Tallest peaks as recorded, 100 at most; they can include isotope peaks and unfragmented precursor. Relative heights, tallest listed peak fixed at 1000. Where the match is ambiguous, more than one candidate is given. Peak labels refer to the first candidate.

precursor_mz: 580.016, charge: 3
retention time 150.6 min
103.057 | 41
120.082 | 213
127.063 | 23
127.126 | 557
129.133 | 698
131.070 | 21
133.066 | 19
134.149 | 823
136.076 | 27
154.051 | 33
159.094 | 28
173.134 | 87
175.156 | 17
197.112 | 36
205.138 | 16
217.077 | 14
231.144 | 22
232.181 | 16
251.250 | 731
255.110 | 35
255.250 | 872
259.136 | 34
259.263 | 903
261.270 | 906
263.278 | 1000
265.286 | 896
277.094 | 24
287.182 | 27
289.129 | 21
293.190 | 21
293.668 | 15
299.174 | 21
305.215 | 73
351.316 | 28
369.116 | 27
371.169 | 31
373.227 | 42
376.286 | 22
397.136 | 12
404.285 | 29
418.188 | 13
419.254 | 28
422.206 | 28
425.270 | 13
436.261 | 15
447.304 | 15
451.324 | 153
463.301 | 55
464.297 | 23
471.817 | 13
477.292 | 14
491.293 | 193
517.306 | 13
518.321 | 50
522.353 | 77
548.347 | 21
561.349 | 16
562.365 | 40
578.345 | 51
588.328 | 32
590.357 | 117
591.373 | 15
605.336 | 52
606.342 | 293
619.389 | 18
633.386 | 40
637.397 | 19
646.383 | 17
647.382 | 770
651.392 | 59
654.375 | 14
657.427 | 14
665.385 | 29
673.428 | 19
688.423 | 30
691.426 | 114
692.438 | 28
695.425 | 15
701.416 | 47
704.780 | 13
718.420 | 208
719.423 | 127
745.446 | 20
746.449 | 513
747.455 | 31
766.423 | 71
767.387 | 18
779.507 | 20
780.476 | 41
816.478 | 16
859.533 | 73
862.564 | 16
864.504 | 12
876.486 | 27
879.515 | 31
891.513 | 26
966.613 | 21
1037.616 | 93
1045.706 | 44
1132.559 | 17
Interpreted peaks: y1 451.324, y2 522.353, y3 651.392, y4 766.423, y5 879.515, b1 491.293, b2 590.357, b3 647.382, b4 746.449, b5 859.533, y3-H2O 633.386, a1 463.301, a2 562.365, a3 619.389, immonium W 159.094, intact tag 305.215, reporter ion 127.126, reporter ion 129.133, reporter ion 134.149, b4 13C 747.455
Candidate: (+304.21)-WVGVILDEAK(+304.21)
P(correct): 99%
Modified residues: a TMTpro tag on the N-terminus and a TMTpro tag on K10 | Chemical formula: C69[13C]14H134N14[15N]4O21 | Calculated mass: 1737.0322 Da | Intensity explained: 35% | Bond coverage: 9 of 9 | Observed mass: 1737.026 Da

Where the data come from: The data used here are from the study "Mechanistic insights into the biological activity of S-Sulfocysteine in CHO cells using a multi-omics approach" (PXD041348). The sample was sourced from Cricetulus griseus. Recorded for this sample: run type: fraction series; strain: CHO-K1 GS; material: cells; extract: tryptic peptides, high pH reversed-phase fraction; fraction: fraction 3. Proteolysis: trypsin. The data come from timsTOF Pro.